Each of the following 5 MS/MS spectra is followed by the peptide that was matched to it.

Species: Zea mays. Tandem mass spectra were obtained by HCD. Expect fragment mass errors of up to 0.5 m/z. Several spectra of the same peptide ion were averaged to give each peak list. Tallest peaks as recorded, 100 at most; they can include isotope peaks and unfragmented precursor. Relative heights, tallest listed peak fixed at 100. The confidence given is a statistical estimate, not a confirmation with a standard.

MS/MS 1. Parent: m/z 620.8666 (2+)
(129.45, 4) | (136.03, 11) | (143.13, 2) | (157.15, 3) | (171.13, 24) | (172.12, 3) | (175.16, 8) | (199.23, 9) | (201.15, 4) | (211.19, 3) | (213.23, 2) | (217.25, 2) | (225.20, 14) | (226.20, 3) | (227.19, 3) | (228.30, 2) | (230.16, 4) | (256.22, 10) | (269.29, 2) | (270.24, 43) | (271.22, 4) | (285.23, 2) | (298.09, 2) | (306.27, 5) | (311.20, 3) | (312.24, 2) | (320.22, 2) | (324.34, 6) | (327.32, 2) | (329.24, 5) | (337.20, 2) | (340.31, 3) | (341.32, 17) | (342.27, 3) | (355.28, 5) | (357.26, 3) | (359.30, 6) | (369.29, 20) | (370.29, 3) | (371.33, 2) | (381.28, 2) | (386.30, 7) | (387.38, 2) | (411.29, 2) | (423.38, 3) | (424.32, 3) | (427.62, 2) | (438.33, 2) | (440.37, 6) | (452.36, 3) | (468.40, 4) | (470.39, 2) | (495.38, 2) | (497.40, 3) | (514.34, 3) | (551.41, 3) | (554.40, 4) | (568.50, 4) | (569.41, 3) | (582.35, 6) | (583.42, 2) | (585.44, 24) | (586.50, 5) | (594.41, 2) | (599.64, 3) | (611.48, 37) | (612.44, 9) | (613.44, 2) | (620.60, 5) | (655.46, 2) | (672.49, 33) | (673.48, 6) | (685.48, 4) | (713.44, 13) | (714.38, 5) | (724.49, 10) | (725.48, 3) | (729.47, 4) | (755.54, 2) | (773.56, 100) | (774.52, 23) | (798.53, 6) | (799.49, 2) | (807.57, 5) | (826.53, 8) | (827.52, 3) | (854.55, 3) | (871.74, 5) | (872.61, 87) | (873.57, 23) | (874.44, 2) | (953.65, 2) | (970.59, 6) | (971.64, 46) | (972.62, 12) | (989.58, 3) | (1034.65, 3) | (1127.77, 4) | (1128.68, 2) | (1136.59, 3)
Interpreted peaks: 175.16: y1 | 359.30: y3 | 585.44: y5 | 672.49: y6 | 773.56: y7 | 872.61: y8 | 971.64: y9 | 1127.77: y11 | 171.13: b2 | 270.24: b3 | 369.29: b4 | 468.40: b5 | 157.15: y1-18 | 470.39: y4-18 | 655.46: y6-17 | 755.54: y7-18 | 953.65: y9-18 | 551.41: b6-18 | 143.13: a2 | 440.37: a5 | 341.32: a4 or y3-18 | 611.48: prec-18^2 | 370.29: b4+i | 586.50: y5+i | 673.48: y6+i | 774.52: y7+i | 873.57: y8+i | 972.62: y9+i | 1128.68: y11+i
Peptide call: LGVVVTSPELAR
Confidence: 99%
Modified residues: none
Order not fixed by the main ion series: P8-E9, L10-A11

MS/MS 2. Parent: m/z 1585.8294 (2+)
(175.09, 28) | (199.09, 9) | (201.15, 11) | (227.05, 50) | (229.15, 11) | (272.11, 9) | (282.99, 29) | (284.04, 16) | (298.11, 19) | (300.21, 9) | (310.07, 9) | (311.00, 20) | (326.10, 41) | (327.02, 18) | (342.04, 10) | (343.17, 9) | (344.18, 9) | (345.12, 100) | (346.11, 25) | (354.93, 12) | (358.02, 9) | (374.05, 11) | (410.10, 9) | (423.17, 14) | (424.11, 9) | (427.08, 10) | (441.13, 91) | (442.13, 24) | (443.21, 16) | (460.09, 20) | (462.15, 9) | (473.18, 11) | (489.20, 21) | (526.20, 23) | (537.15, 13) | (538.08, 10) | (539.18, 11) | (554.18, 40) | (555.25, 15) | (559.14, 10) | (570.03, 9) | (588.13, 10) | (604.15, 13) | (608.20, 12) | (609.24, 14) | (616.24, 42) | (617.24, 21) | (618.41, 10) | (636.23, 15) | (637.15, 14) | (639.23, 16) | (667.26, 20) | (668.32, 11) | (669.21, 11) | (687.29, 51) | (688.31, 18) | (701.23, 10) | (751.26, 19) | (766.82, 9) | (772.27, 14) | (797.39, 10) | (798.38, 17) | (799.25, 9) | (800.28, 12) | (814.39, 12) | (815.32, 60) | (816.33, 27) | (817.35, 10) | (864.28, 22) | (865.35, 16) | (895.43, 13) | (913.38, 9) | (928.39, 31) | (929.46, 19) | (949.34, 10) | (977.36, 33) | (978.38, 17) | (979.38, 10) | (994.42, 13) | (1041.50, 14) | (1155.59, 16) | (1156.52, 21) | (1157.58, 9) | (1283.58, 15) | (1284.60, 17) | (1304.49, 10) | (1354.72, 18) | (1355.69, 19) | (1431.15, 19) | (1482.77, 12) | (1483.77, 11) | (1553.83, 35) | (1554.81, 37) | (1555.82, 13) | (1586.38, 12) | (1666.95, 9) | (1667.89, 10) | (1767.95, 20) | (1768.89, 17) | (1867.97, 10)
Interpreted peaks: 175.09: y1 | 345.12: y3 | 460.09: y4 | 559.14: y5 | 616.24: y6 | 687.29: y7 | 815.32: y8 | 928.39: y9 | 1041.50: y10 | 1155.59: y11 | 1283.58: y12 | 1354.72: y13 | 1482.77: y14 | 1553.83: y15 | 1666.95: y16 | 1767.95: y17 | 311.00: b2 | 537.15: b4 | 636.23: b5 | 751.26: b6 | 864.28: b7 | 977.36: b8 | 1304.49: b12 | 282.99: a2 | 608.20: a5 | 949.34: a8 | 617.24: y6+i | 688.31: y7+i | 816.33: y8+i | 929.46: y9+i | 978.38: b8+i | 1483.77: y14+i | 1554.81: y15+i | 1667.89: y16+i | 1768.89: y17+i
Peptide call: M(+15.99)YPEVDLIGGNVVTIAQAQNLIQAGVDGLR
Confidence: 99%
Modified residues: oxidation on M1
Order not fixed by the main ion series: M1-Y2, P3-E4, G9-V12, G28-L29

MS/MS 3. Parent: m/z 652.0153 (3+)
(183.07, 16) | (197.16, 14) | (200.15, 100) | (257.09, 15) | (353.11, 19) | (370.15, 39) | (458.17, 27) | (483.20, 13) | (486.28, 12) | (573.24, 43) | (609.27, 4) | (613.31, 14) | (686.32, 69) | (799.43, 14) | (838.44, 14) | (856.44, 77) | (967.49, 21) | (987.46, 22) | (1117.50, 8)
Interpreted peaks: 458.17: y4 | 573.24: y5 | 686.32: y6 | 799.43: y7 | 856.44: y8 | 987.46: y9 | 838.44: b7 | 967.49: b8 | 200.15: a2
Peptide call: NILQQLQEMGIIDVDPK
Confidence: 90%
Modified residues: none
Order not fixed by the main ion series: N1-Q7, V14-K17

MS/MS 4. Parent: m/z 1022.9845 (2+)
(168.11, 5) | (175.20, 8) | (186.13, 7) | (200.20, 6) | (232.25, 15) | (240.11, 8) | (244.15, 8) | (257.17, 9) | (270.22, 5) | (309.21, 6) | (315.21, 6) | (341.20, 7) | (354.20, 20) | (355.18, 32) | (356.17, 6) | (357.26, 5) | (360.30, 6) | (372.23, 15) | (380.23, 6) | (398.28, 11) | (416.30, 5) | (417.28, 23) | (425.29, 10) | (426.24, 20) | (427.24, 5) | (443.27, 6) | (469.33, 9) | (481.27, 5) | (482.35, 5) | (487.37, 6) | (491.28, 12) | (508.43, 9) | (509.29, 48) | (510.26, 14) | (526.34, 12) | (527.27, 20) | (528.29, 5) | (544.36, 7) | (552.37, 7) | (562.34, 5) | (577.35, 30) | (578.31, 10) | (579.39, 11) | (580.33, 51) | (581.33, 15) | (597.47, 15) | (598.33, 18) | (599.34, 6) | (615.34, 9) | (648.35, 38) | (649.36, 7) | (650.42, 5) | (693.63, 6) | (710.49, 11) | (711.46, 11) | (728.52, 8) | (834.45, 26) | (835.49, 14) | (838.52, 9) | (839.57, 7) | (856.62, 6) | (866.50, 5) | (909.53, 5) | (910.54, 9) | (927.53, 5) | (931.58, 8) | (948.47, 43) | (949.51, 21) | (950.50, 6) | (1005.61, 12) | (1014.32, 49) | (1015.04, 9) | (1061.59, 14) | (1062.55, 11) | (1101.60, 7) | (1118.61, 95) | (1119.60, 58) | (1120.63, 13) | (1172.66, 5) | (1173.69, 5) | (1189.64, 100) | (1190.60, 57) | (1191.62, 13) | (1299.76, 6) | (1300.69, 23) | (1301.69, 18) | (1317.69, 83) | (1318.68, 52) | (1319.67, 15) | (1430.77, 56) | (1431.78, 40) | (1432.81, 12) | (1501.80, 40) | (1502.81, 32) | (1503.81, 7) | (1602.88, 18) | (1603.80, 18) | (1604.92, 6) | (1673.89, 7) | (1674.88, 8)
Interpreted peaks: 175.20: y1 | 232.25: y2 | 360.30: y3 | 417.28: y4 | 577.35: y5 | 648.35: y6 | 834.45: y7 | 948.47: y8 | 1061.59: y9 | 1118.61: y10 | 1189.64: y11 | 1317.69: y12 | 1430.77: y13 | 1501.80: y14 | 1602.88: y15 | 1673.89: y16 | 186.13: b2 | 257.17: b3 | 372.23: b4 | 443.27: b5 | 544.36: b6 | 615.34: b7 | 728.52: b8 | 856.62: b9 | 927.53: b10 | 931.58: y8-17 | 1101.60: y10-17 | 1172.66: y11-17 | 1299.76: y12-18 | 1300.69: y12-17 | 168.11: b2-18 | 240.11: b3-17 | 354.20: b4-18 | 355.18: b4-17 | 425.29: b5-18 | 426.24: b5-17 | 526.34: b6-18 | 527.27: b6-17 | 597.47: b7-18 | 598.33: b7-17 | 710.49: b8-18 | 711.46: b8-17 | 838.52: b9-18 | 909.53: b10-18 | 910.54: b10-17 | 1014.32: prec-18^2 | 356.17: b4-17+i | 427.24: b5-17+i | 528.29: b6-17+i | 578.31: y5+i | 599.34: b7-17+i | 649.36: y6+i | 835.49: y7+i | 949.51: y8+i | 1062.55: y9+i | 1119.60: y10+i | 1190.60: y11+i | 1301.69: y12-17+i | 1318.68: y12+i | 1431.78: y13+i | 1502.81: y14+i | 1603.80: y15+i | 1674.88: y16+i
Peptide call: QGADATALQAGLNWAC(+57.02)GQGR
Confidence: 99%
Modified residues: carbamidomethylation on C16
Order not fixed by the main ion series: Q1-G2

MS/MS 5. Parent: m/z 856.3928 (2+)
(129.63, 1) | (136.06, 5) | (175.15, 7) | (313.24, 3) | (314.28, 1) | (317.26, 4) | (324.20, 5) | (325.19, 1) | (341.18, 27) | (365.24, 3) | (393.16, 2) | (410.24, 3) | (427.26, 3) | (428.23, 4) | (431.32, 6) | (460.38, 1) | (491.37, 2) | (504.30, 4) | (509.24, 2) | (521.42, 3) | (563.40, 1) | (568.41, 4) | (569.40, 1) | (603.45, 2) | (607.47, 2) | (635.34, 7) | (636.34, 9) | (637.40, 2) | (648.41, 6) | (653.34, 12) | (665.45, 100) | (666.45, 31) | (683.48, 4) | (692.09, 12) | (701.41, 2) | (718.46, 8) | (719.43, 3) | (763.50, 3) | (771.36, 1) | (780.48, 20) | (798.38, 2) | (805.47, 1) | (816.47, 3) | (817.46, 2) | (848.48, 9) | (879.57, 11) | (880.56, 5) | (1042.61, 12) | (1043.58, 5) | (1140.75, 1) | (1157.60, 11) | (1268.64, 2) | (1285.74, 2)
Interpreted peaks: 175.15: y1 | 317.26: y3 | 431.32: y4 | 568.41: y5 | 665.45: y6 | 780.48: y7 | 879.57: y8 | 1042.61: y9 | 1157.60: y10 | 1285.74: y11 | 692.09: y12^2 | 427.26: b4 | 648.41: y6-17 | 763.50: y7-17 | 1268.64: y11-17 | 313.24: b3-17 | 410.24: b4-17 | 653.34: b6-17 | 816.47: b7-17 | 136.06: Imm-Y | 569.40: y5+i | 666.45: y6+i | 817.46: b7-17+i | 880.56: y8+i | 1043.58: y9+i
Peptide call: QNSPQDYVDPHNAAR
Confidence: 99%
Modified residues: none
Order not fixed by the main ion series: Q1-S3